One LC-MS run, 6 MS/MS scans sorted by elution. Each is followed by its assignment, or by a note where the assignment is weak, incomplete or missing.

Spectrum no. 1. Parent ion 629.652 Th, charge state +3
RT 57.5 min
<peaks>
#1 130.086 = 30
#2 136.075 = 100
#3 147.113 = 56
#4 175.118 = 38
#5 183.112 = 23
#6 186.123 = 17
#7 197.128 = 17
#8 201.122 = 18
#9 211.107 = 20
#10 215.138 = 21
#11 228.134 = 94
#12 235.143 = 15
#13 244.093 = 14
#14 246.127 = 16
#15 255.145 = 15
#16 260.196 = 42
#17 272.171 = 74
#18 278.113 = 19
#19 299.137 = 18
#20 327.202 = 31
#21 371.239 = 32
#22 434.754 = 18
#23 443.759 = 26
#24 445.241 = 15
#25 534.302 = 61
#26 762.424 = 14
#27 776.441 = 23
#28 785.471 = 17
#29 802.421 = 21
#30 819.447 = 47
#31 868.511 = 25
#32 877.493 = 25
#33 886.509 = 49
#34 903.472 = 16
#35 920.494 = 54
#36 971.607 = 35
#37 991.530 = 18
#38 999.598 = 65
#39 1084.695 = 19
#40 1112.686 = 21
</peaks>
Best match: INVYYNEATGGK(+43.01)YVPR
P(correct): 0.90
Chemical formula: C85H127N23O26 | Backbone bonds with an ion: 10 of 15 | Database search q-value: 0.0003
Assigned peaks: immonium Y = 136.075; y1 = 175.118; y3^2 = 186.123; int(VP) = 197.128; b2-NH3 = 211.107; b2 = 228.134; int(NE) = 244.093; y2-NH3 = 255.145; y2 = 272.171; int(YN) = 278.113; b3 = 327.202; y3 = 371.239; y4 = 534.302; y6 = 762.424; y7-NH3 = 802.421; y7 = 819.447; y8-NH3 = 903.472; y8 = 920.494; y9 = 991.530

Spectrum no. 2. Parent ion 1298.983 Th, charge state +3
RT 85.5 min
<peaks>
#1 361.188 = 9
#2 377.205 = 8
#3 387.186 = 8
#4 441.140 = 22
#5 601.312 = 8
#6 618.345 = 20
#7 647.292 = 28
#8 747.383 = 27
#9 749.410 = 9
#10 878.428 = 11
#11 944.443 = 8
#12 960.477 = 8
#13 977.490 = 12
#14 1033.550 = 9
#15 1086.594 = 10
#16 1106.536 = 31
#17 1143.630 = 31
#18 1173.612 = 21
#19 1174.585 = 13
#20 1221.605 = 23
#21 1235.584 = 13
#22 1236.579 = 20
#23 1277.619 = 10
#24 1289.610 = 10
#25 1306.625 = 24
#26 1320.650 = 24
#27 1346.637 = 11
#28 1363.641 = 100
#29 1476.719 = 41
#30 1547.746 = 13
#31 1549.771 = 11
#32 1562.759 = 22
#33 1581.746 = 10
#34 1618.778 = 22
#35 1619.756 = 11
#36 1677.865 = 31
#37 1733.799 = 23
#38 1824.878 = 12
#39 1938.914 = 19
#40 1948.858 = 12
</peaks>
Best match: LSGEVAQLQEQHIELQEQVDAALGAEEMVEQLTEK as its M+2 isotope
P(correct): 0.85
Chemical formula: C165H270N44O62S | Backbone bonds with an ion: 15 of 34 | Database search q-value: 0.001 | Source protein: Dynactin subunit 1 (DPMN_098470, A0A9D4LD31)
Assigned peaks: y3 = 377.205; b4 = 387.186; y5-NH3 = 601.312; y5 = 618.345; y6 = 747.383; y8-NH3 = 960.477; y8 = 977.490; y9 = 1106.536; y22-H2O^2 = 1221.605; y10 = 1235.584; y10 isotope = 1236.579; y11-NH3 = 1289.610; y11 = 1306.625; b12 = 1320.650; y12-NH3 = 1346.637; y12 = 1363.641; y13 = 1476.719; y14 = 1547.746; b14 = 1562.759; y15 = 1618.778; y16 = 1733.799

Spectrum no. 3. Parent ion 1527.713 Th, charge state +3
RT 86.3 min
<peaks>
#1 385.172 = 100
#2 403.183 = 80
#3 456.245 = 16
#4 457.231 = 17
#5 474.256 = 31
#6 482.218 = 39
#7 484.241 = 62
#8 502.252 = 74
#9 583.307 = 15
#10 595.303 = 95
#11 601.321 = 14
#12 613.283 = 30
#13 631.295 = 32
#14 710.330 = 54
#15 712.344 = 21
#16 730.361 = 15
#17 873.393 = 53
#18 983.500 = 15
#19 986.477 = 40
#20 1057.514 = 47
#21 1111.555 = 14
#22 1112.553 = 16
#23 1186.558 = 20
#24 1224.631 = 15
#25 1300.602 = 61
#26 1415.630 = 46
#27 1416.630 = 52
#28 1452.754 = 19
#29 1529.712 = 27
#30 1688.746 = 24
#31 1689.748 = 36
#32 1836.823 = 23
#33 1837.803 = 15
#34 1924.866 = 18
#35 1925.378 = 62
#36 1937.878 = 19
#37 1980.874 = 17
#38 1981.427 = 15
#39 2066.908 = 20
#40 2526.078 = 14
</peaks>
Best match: VSDSVVEPYNATLSVHQLVENTDETYC(+57.02)IDNEALYDIC(+57.02)FR as its M+2 isotope
P(correct): 0.75
Close rivals: VSDSVVEPYNATLSVHQLVEN(+0.98)TDETYC(+57.02)IDNEALYDIC(+57.02)FR as its M+1 isotope [0.05]
Source protein: Tubulin beta chain (DPMN_043567, A0A9D4HZR8)
Assigned peaks, assuming the first: int(LVEN) = 456.245; y3 = 482.218; y4 = 595.303; y5 = 710.330; y6 = 873.393; y7 = 986.477; y8 = 1057.514; y9 = 1186.558; y10 = 1300.602; y11 = 1415.630; y11 isotope = 1416.630; y13 = 1688.746; y13 isotope = 1689.748

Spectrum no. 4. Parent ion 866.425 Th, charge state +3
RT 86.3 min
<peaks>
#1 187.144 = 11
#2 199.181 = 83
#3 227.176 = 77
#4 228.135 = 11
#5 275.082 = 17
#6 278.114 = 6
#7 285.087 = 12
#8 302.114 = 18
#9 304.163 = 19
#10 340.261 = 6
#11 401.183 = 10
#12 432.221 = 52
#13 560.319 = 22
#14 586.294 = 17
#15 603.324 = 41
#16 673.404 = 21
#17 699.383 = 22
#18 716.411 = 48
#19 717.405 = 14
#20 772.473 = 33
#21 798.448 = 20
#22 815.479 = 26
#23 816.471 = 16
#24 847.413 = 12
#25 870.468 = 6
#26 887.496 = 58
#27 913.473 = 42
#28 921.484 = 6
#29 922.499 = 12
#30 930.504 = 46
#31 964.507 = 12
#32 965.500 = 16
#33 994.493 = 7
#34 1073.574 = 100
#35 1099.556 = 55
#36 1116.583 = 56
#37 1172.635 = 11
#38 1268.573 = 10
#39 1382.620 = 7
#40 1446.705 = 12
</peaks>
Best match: LLLGGYDDFNC(+57.02)NVWDVLK(+43.01)QER
P(correct): 0.90
Chemical formula: C115H173N31O36S | Backbone bonds with an ion: 13 of 20 | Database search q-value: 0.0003 | Source protein: Guanine nucleotide-binding protein subunit beta (DPMN_124226, A0A9D4GV91)
Assigned peaks: a2 = 199.181; b2 = 227.176; int(LGG) = 228.135; int(NC(+57.02)) = 275.082; int(GGY) = 278.114; int(WD) = 302.114; y2 = 304.163; b3 = 340.261; int(VWD) = 401.183; y3 = 432.221; y4-NH3 = 586.294; y4 = 603.324; y5-NH3 = 699.383; y5 = 716.411; y6-NH3 = 798.448; y6 = 815.479; b8 = 847.413; y7-NH3 = 913.473; y7 = 930.504; b9 = 994.493; y8-NH3 = 1099.556; y8 = 1116.583; b11 = 1268.573; b12 = 1382.620

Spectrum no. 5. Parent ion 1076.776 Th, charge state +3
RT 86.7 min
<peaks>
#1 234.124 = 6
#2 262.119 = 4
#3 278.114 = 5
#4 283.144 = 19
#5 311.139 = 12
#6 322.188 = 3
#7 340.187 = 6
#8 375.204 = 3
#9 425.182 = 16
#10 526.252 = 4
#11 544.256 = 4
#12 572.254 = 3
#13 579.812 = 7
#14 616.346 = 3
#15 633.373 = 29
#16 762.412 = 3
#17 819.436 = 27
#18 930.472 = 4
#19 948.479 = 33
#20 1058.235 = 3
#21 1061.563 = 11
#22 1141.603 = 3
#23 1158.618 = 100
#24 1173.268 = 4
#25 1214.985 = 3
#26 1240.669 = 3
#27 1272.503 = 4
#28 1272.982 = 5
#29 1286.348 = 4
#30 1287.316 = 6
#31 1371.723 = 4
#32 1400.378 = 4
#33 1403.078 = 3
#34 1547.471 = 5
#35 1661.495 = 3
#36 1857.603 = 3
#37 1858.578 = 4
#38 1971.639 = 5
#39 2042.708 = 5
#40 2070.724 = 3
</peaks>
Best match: FYNFLDDDDDDDDDDNVPIEGEPTLFR with a sodium ion in place of a proton (+21.982 Da); the site is not settled
P(correct): 0.90
Source protein: Actin-modulator (DPMN_004108, A0A9D4RVD9)
Assigned peaks: int(NF-CO) = 234.124; int(NF) = 262.119; int(YN) = 278.114; a2 = 283.144; b2 = 311.139; y2 = 322.188; int(PIE) = 340.187; int(NFL) = 375.204; b3 = 425.182; int(PIEGE) = 526.252; a4 = 544.256; b4 = 572.254; y10^2 = 579.812; y5-NH3 = 616.346; y5 = 633.373; y6 = 762.412; y7 = 819.436; y8-H2O = 930.472; y8 = 948.479; y9 = 1061.563; y10 = 1158.618; y21^2 = 1214.985; y11-NH3 = 1240.669; y22^2 = 1272.503; y12 = 1371.723; b15 = 1857.603; b16 = 1971.639

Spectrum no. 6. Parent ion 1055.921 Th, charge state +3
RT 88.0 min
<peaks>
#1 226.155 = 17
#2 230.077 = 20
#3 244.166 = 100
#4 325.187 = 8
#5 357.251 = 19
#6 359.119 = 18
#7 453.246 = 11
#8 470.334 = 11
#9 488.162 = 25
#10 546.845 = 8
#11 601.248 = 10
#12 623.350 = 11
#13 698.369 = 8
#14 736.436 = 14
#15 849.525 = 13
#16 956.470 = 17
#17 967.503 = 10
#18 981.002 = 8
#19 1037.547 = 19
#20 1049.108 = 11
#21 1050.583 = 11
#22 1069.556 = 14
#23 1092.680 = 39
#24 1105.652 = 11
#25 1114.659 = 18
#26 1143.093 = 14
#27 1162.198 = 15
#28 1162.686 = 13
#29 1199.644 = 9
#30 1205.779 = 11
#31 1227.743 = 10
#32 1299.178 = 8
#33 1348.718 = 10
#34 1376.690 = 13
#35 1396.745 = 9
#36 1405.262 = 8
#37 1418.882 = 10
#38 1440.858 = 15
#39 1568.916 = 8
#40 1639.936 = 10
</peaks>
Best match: no confident match

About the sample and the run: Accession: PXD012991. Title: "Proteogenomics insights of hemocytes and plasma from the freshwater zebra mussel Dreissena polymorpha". The sample originates from Dreissena polymorpha. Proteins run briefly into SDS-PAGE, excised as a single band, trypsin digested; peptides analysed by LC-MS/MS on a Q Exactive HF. For digestion, trypsin was used.